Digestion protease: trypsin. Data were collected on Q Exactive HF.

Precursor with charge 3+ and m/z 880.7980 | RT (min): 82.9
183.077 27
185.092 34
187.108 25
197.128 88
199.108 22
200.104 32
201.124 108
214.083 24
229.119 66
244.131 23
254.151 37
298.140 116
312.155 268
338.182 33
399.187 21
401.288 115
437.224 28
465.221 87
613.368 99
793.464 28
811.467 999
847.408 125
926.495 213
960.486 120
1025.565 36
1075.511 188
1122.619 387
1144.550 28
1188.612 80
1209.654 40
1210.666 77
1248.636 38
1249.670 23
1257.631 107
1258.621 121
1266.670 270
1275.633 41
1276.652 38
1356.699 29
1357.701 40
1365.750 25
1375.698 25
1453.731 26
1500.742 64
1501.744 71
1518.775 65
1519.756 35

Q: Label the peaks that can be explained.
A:
mz,ion
401.29,y3 +IIR
613.37,y5 +PD
811.47,y7 +PT
926.50,y8 +D
1025.57,y9 +V
1122.62,y10 +P
1209.65,y11 +S
1266.67,y12 +G
1365.75,y13 +V
200.10,b2 +AQ
465.22,b4 +QH
847.41,b8
960.49,b9 +I
1075.51,b10 +D
1188.61,b11 +L
1275.63,b12 +S
793.46,y7-18
1276.65,y24-17^2
183.08,b2-17
1257.63,b12-18
1356.70,b13-18
1500.74,b15-18
1501.74,b15-17
437.22,a4
185.09,SP internal
187.11,SV internal
197.13,PV internal
199.11,PT internal
201.12,LS internal
229.12,ID internal
244.13,SVG internal
312.16,PVD internal
399.19,SPVD internal
1357.70,b13-18 13C

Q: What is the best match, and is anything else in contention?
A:
#1 AQQHPDGLIDLSVGSPVDPTPDIIR | 90%

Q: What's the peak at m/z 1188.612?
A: Identity of m/z 1188.612: b11 - the first 11 residues (AQQHPDGLIDL), charge 1+.

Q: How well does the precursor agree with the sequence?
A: Computed m/z 880.7924, giving +6.3 ppm error.

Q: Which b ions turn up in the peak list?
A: b2, b4, b8, b9, b10, b11 and b12.